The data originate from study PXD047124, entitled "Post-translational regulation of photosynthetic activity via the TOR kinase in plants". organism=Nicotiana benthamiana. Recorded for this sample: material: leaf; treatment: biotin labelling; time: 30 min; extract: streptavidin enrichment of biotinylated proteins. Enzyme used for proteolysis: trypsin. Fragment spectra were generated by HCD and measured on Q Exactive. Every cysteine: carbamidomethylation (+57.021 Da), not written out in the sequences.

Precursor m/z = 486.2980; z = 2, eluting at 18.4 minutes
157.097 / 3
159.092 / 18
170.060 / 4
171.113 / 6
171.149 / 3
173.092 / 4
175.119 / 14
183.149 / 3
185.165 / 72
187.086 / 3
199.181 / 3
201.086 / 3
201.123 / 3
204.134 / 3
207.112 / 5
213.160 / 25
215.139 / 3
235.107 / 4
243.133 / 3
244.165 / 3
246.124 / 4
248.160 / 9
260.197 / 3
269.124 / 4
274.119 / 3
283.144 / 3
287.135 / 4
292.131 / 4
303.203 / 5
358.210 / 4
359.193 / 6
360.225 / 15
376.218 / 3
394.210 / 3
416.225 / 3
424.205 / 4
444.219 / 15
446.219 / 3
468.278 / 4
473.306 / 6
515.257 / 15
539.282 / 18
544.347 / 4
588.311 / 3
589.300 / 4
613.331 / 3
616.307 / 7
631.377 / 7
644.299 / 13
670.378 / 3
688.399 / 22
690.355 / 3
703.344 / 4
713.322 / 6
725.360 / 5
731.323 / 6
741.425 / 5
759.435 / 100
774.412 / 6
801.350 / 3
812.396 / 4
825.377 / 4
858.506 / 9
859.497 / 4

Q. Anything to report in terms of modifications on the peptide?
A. No.

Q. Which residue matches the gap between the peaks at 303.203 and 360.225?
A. Gap: 57.022 | Match: glycine (G) | Residue mass: 57.021

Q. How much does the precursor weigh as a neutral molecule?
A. A neutral mass of 970.581 Da follows from (m/z − 1.00728) × 2.

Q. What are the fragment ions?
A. {"y_3": 303.203, "y_4": 360.225, "y_5": 473.306, "y_6": 544.347, "y_7": 631.377, "y_8": 688.399, "y_9": 759.435, "y_10": 858.506, "b_2": 213.160, "y_9-18": 741.425, "a_2": 185.165, "int(GV)": 157.097, "int(VA)": 171.113, "int(AGSA)": 287.135}

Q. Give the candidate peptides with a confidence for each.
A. LVAGSAIGGVK
ID confidence: confident, 99%
Likely also present: SRAEAESWYQTK [z=3] - y_2 248.160, y_3 376.218, b_4 444.219, b_5 515.257, y_4 539.282, b_6 644.299, y_5 725.360, y_6 812.396